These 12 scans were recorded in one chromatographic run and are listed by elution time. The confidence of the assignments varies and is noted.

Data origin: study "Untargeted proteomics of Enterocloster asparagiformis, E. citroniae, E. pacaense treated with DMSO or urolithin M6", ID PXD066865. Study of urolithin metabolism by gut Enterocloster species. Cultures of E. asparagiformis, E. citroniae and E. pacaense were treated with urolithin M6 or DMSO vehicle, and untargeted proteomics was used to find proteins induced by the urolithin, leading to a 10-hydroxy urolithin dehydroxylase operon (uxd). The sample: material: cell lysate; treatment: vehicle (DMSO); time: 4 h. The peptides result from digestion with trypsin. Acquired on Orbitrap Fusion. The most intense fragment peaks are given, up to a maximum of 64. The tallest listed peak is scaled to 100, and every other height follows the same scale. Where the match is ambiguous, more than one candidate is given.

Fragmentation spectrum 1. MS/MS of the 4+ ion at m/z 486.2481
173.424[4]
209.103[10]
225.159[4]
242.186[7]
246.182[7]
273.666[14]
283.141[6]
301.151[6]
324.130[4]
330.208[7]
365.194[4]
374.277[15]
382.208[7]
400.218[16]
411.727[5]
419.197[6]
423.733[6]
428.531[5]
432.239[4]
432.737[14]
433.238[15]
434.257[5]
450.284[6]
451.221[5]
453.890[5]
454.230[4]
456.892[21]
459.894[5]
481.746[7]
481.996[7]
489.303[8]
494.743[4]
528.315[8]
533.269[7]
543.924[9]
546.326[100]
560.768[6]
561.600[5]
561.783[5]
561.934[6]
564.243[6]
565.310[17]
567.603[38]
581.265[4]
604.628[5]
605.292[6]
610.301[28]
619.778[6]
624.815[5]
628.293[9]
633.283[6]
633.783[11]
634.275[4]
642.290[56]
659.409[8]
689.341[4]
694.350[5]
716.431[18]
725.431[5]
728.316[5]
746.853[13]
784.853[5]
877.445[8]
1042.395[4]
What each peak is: int AH at 209.103, b2-NH3 at 225.159, b2 at 242.186, y2 at 246.182, y5^2+ at 273.666, int GDK at 301.151, int AHD at 324.130, y6^2+ at 330.208, y3 at 374.277, int GDKV at 400.218, b7^2+ at 411.727, b11^3+ at 428.531, b4 at 450.284, y12^3+ at 459.894, p-H2O^4+ at 481.746, p-NH3^4+ at 481.996, y4 at 489.303, y9-H2O^2+ at 494.743, y5-H2O at 528.315, b9^2+ at 533.269, y14^3+ at 543.924, y5 at 546.326, y10^2+ at 560.768, b5 at 565.310, y15^3+ at 567.603, y16^3+ at 610.301, y11^2+ at 624.815, b11-H2O^2+ at 633.283, b11^2+ at 642.290, y6 at 659.409, y12^2+ at 689.341, b6 at 694.350, y7 at 716.431, y13^2+ at 746.853, b14^2+ at 784.853, y8 at 877.445
Candidates: {"LKAHDEKNEC[+58.0055]GIGDKVK": "possible, 40%"}

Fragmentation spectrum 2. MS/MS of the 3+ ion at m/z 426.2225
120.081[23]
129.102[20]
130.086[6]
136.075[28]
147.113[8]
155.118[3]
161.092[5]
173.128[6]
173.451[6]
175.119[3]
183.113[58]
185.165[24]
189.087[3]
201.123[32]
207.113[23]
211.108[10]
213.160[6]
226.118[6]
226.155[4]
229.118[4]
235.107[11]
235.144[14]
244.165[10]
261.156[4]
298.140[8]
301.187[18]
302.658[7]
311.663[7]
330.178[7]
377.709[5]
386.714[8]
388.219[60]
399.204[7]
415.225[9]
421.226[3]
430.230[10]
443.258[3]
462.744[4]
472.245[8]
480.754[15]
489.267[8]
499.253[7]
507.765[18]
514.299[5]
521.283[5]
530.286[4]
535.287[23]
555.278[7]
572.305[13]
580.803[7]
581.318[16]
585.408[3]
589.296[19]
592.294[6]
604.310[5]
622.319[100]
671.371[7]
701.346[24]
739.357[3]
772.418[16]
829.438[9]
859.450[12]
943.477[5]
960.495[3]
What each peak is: none made
Candidates: no peptide assigned

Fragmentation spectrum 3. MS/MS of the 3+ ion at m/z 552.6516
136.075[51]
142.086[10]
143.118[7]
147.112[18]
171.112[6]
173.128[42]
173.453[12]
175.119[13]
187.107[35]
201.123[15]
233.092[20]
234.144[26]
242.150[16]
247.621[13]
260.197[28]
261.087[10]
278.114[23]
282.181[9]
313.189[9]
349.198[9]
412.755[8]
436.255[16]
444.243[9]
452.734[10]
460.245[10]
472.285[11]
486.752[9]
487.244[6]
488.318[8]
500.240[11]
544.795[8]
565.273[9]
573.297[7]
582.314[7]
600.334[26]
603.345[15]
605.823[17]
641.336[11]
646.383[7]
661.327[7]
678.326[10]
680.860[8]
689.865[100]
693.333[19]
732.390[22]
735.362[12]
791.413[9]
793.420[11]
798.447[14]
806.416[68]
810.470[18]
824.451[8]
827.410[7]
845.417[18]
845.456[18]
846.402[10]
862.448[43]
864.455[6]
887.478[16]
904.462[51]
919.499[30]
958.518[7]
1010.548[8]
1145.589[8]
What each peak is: y1 at 147.112, b6^2+ at 349.198, y5 at 488.318, b5 at 600.334, y6 at 603.345, b12^2+ at 641.336, y7 at 732.390, b7 at 810.470
Candidates: {"KTEIQPLLEDGGKVK selected as M+1": "probable, 90%"}
PTMs: none

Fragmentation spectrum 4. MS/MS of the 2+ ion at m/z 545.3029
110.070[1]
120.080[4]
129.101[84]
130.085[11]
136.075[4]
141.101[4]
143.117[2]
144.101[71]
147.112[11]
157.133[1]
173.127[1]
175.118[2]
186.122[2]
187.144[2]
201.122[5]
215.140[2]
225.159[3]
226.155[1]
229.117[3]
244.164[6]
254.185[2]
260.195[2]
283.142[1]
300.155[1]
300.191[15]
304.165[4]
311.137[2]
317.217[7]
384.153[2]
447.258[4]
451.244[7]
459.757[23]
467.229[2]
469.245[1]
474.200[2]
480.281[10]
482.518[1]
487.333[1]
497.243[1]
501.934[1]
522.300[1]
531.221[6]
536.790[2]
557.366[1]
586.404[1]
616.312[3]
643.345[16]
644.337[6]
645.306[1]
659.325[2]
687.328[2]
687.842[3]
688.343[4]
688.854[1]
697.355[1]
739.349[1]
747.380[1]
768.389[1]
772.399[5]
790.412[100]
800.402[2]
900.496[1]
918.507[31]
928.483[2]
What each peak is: none made
Candidates: unidentified

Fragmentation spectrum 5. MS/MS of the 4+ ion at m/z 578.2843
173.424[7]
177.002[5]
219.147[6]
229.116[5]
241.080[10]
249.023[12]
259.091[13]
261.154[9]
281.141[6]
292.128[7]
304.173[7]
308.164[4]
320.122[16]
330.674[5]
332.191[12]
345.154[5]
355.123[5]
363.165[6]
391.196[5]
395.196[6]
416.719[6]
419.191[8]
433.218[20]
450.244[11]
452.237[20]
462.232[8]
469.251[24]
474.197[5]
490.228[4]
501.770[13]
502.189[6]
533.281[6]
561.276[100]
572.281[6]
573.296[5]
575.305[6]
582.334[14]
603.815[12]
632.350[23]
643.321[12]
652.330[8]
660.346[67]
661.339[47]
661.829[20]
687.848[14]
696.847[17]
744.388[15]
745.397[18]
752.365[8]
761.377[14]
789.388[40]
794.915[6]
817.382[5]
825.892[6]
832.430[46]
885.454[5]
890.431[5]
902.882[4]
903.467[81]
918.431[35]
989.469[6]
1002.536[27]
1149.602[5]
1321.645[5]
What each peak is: int VE at 229.116, int EE-H2O at 241.080, int EE at 259.091, y3 at 261.154, b4^2+ at 281.141, b2 at 304.173, int N[Deamidated]GF at 320.122, b5^2+ at 330.674, y4 at 332.191, b6^2+ at 395.196, y8^2+ at 416.719, int N[Deamidated]GFV at 419.191, b3 at 433.218, y9^2+ at 452.237, y5 at 469.251, y10^2+ at 501.770, a4 at 533.281, b4 at 561.276, y11^2+ at 575.305, y6 at 582.334, y12^2+ at 603.815, a5 at 632.350, b5-NH3 at 643.321, y13-H2O^2+ at 652.330, b5 at 660.346, y14-H2O^2+ at 687.848, y14^2+ at 696.847, y7 at 745.397, y15-H2O^2+ at 752.365, b6 at 789.388, y16-NH3^2+ at 817.382, y16^2+ at 825.892, y8 at 832.430, y9-H2O at 885.454, a7 at 890.431, y9 at 903.467, b7 at 918.431, b8 at 989.469, y10 at 1002.536, y11 at 1149.602, y13 at 1321.645
Candidates: {"RFEQVEEAN[Deamidated]GFVASYIHAGGK": "confident, 99%"}
PTMs: deamidation on N9
Precursor mass error: +0.2 ppm

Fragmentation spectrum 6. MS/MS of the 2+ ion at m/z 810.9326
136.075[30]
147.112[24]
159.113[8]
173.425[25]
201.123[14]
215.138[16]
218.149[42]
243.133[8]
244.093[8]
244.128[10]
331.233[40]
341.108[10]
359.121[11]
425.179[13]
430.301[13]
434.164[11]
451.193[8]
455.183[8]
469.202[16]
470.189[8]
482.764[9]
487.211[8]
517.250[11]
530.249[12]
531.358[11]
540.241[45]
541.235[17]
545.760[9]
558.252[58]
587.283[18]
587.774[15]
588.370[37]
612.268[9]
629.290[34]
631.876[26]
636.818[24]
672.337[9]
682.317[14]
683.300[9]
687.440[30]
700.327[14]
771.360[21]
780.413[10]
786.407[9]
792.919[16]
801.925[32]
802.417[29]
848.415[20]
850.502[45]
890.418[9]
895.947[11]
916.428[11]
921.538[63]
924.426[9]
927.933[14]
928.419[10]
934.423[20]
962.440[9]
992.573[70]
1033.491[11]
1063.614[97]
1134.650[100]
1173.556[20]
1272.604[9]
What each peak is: Imm-Y at 136.075, y1 at 147.112, y2-NH3 at 201.123, y2 at 218.149, b2 at 244.093, int DK at 244.128, y3 at 331.233, b3-H2O at 341.108, b3 at 359.121, y4 at 430.301, b4-H2O at 469.202, b4-NH3 at 470.189, b4 at 487.211, b10^2+ at 517.250, b5-H2O at 540.241, b11^2+ at 545.760, b5 at 558.252, b12-H2O^2+ at 587.283, b12-NH3^2+ at 587.774, y6 at 588.370, b6-NH3 at 612.268, b6 at 629.290, y13^2+ at 631.876, b13-H2O^2+ at 636.818, b7-H2O at 682.317, b7-NH3 at 683.300, y7 at 687.440, b7 at 700.327, b8 at 771.360, p-H2O^2+ at 801.925, p-NH3^2+ at 802.417, y8 at 850.502, y9 at 921.538, b9 at 934.423, y10 at 992.573, b10 at 1033.491, y11 at 1063.614, y12 at 1134.650, b12-H2O at 1173.556, b13-H2O at 1272.604
Candidates: {"[Formyl]-TNDKAAAAYVGTVIAK": "probable, 85%"}
PTMs: formylation on the N-terminus
Precursor mass error: -0.8 ppm

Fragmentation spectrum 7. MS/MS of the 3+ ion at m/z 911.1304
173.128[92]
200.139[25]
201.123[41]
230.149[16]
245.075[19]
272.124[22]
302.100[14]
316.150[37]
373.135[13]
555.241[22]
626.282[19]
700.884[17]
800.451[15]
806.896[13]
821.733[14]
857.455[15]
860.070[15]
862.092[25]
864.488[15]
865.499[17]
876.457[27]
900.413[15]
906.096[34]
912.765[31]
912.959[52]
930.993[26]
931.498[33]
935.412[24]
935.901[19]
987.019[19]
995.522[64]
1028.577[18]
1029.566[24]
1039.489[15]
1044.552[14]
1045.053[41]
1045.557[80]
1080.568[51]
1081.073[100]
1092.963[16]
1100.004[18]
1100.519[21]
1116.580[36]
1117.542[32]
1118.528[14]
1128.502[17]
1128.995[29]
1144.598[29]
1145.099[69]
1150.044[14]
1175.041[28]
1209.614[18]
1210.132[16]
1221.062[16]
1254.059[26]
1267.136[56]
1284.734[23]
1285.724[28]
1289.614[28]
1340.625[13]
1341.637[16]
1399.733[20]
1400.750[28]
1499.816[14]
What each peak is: a2 at 173.128, b2 at 201.123, b3 at 316.150, b6-H2O at 555.241, b7-H2O at 626.282, y10 at 1028.577, y20^2+ at 1044.552, y13 at 1284.734, y14 at 1399.733
Candidates: {"SLDEGAAVEFDVVN[Deamidated]GAKGPQATNVTKL": "possible, 55%"}

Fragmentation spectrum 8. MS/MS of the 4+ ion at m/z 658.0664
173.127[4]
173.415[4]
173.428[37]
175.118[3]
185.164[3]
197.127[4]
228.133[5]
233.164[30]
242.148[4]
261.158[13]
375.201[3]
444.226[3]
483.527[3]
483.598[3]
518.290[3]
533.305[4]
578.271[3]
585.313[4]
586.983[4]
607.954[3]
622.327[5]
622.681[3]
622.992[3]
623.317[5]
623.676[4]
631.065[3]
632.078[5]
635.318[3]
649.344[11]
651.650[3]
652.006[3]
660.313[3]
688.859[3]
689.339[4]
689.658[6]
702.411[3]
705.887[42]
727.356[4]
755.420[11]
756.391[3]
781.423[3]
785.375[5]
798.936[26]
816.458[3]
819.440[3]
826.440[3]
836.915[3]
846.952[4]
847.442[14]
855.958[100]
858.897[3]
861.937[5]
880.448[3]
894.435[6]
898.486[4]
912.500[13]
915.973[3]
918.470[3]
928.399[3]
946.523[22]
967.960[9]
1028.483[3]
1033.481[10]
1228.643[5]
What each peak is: y1 at 175.118, y4 at 533.305, y14^2+ at 836.915, y15^2+ at 894.435, y16^2+ at 967.960, y17^2+ at 1033.481, y10 at 1228.643
Candidates: {"AGFSSIMFDGSHYPIEENIEKTR selected as M+1": "probable, 90%"}
PTMs: none
Species: [Clostridium] asparagiforme

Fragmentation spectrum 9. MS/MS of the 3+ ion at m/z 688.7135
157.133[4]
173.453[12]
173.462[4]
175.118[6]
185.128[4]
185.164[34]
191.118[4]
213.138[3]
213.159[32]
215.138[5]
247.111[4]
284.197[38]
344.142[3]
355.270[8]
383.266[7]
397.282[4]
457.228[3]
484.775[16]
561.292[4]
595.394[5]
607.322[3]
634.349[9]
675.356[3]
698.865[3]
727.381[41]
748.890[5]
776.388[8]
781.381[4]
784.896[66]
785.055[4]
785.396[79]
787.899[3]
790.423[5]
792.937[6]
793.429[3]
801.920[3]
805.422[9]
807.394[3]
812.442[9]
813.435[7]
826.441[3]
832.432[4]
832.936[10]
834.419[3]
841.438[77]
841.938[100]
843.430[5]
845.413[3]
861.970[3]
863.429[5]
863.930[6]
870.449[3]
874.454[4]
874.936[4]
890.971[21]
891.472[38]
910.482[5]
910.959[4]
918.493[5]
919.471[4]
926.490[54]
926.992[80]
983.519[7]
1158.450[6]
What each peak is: int LA-CO at 157.133, y1 at 175.118, int LA at 185.128, a2 at 185.164, b2 at 213.159, b3 at 284.197, a4 at 355.270, b4 at 383.266, int LAVL at 397.282, y8^2+ at 484.775, y11^2+ at 634.349, y12^2+ at 698.865, y13^2+ at 727.381, y14-NH3^2+ at 776.388, y14^2+ at 784.896, y14^2+ isotope at 785.396, y7 at 812.442, y15-H2O^2+ at 832.432, y15^2+ at 841.438, y15^2+ isotope at 841.938, y16^2+ at 890.971, y16^2+ isotope at 891.472, y17^2+ at 926.490, y17^2+ isotope at 926.992
Candidates: {"VLAVLN[Deamidated]GELADRPPVSAWR": "confident, 99%"}
PTMs: deamidation on N6
Precursor mass error: +1.1 ppm

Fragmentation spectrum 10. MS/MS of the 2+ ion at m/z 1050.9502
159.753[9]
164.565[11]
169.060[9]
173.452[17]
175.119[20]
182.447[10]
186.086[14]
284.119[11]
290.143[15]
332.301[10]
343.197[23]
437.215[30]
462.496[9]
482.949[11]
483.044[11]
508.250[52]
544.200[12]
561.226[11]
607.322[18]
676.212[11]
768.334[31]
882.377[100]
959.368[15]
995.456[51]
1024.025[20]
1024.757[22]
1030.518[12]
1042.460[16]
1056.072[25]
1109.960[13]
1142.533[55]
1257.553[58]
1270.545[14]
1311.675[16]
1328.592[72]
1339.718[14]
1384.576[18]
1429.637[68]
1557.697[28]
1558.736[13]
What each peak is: b2-NH3 at 169.060, y1 at 175.119, b2 at 186.086, y2 at 290.143, y3 at 437.215, y4 at 508.250, b6 at 544.200, y5 at 607.322, y6 at 768.334, y7 at 882.377, b10 at 959.368, y8 at 995.456, y9 at 1142.533, y10 at 1257.553, y11 at 1328.592, y12 at 1429.637, y13 at 1557.697
Candidates: {"GQEGGDQTADFINC[+58.0055]VAFDR": "probable, 90%"}

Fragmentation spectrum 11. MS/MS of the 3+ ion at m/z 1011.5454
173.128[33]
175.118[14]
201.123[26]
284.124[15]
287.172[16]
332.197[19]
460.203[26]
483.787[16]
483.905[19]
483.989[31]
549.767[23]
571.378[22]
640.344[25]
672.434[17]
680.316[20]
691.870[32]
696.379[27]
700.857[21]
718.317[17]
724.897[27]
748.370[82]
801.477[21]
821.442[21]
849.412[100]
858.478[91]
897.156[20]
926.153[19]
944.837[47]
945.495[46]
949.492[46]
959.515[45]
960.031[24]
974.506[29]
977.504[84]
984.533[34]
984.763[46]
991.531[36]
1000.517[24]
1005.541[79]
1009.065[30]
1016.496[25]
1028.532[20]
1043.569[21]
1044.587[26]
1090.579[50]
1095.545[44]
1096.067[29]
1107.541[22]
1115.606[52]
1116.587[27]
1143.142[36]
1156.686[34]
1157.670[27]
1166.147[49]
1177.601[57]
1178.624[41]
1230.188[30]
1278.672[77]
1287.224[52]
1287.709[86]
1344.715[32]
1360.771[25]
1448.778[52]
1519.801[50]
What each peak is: a2 at 173.128, y1 at 175.118, b2 at 201.123, b5 at 460.203, b11-NH3^2+ at 549.767, b14-H2O^2+ at 691.870, y12^2+ at 696.379, y13^2+ at 724.897, y6 at 748.370, b17^2+ at 821.442, y7 at 849.412, y16-H2O^2+ at 858.478, y27^3+ at 944.837, y8 at 977.504, p-H2O^3+ at 1005.541, y19^2+ at 1009.065, b10 at 1016.496, y9 at 1090.579, y21^2+ at 1115.606, b23^2+ at 1143.142, y22^2+ at 1166.147, y10 at 1177.601, y23^2+ at 1230.188, y11 at 1278.672, y24^2+ at 1287.224, y25^2+ at 1344.715, y13 at 1448.778, y14 at 1519.801
Candidates: {"SLGSN[Deamidated]NKTNVVLATLAGLTSLKTPEEFAR": "likely, 75%", "SLGSNN[Deamidated]KTNVVLATLAGLTSLKTPEEFAR": "unlikely, 20%"}

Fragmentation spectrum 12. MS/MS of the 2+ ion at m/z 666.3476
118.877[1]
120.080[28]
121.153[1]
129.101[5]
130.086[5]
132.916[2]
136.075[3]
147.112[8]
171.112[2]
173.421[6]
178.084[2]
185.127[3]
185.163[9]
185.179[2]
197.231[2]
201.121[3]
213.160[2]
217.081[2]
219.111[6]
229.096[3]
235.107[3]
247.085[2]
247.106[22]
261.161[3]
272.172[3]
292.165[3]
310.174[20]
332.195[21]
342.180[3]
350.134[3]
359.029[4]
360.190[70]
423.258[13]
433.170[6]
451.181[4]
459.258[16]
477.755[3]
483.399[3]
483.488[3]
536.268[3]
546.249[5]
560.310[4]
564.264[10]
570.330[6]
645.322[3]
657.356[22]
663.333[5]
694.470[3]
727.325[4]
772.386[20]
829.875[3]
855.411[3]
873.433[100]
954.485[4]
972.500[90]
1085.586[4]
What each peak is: Imm-F at 120.080, y1-H2O at 129.101, y1-NH3 at 130.086, Imm-Y at 136.075, y1 at 147.112, int IV-CO at 185.163, int VT at 201.121, int IV at 213.160, int TD at 217.081, a2 at 219.111, b2-H2O at 229.096, int SF at 235.107, b2 at 247.106, int FI at 261.161, y2-H2O at 292.165, y2 at 310.174, a3 at 332.195, b3-H2O at 342.180, int DSF at 350.134, b3 at 360.190, y3 at 423.258, int TDSF at 451.181, b4 at 459.258, y8-H2O^2+ at 477.755, b5 at 560.310, y4 at 570.330, y5 at 657.356, y6 at 772.386, y7-H2O at 855.411, y7 at 873.433, y8-H2O at 954.485, y8 at 972.500, y9 at 1085.586
Candidates: {"[Formyl]-AFIVTDSFLYK": "probable, 85%"}
PTMs: formylation on the N-terminus
Precursor mass error: -0.2 ppm